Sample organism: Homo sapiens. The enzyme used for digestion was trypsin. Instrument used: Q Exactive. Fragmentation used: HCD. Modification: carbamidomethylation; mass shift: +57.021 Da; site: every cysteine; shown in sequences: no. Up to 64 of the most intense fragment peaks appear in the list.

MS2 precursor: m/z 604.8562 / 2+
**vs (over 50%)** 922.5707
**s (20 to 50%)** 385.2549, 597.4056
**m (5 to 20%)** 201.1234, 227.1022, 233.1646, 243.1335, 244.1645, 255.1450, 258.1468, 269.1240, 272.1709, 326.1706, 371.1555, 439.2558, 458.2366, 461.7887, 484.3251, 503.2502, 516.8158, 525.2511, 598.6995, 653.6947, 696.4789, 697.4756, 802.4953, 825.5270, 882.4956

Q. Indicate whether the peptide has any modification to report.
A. No.

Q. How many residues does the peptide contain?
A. The peptide is 11 residues long.

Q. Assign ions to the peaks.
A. 385.2549 = y3, 484.3251 = y4, 597.4056 = y5, 696.4789 = y6, 825.5270 = y7, 922.5707 = y8, 461.7887 = y8^2+, 516.8158 = y9-18^2+, 269.1240 = b3-18, 227.1022 = internal PE, 326.1706 = internal PEV, 439.2558 = internal PEVL

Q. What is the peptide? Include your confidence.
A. ASQPEVLVPIR (very high, 98%)